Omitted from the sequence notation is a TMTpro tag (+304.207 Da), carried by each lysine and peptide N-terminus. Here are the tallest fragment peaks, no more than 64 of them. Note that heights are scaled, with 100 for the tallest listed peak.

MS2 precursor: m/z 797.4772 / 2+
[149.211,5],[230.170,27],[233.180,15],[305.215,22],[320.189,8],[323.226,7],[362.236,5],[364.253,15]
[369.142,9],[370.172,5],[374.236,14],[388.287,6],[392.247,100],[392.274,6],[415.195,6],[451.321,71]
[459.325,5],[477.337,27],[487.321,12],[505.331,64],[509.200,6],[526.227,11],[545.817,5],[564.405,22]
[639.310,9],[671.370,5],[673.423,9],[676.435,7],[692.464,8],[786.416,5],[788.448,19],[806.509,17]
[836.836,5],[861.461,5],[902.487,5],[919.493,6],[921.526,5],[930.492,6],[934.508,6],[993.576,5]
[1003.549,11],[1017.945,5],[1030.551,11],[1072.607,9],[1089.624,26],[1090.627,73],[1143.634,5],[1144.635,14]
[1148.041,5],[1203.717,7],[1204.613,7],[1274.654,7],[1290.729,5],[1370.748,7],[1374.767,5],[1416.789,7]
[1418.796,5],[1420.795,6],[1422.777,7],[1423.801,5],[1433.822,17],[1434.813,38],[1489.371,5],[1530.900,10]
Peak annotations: 392.247 = b1, 451.321 = y1, 505.331 = b2, 477.337 = a2, 1089.624 = y7, 305.215 = tag ion, 564.405 = y2, 788.448 = b5, 806.509 = y4, 364.253 = a1, 487.321 = b2-H2O, 1030.551 = b7, 526.227 = int(PADNQ), 639.310 = int(PADNQI), 1072.607 = y7-NH3, 673.423 = b4, 692.464 = y3, 1143.634 = b8, 902.487 = b6, 921.526 = y5
Potential peptides:
  SIPADNQIK, 99%
Mods: only the fixed ones
Calculated mass: 1592.9383 Da
Error: +1.0 ppm
Cleavages seen: 7 of 8
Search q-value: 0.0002
Protein's organism: Mus musculus
Observed mass: 1592.940 Da

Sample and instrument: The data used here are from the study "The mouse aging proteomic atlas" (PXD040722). Sample organism: Mus musculus. The sample: strain: C57BL/6J; genotype: wild type; mixed in run: ages 6, 15, 24 and 30 months. Protease used: trypsin. Mass spectrometer: Orbitrap Fusion Lumos.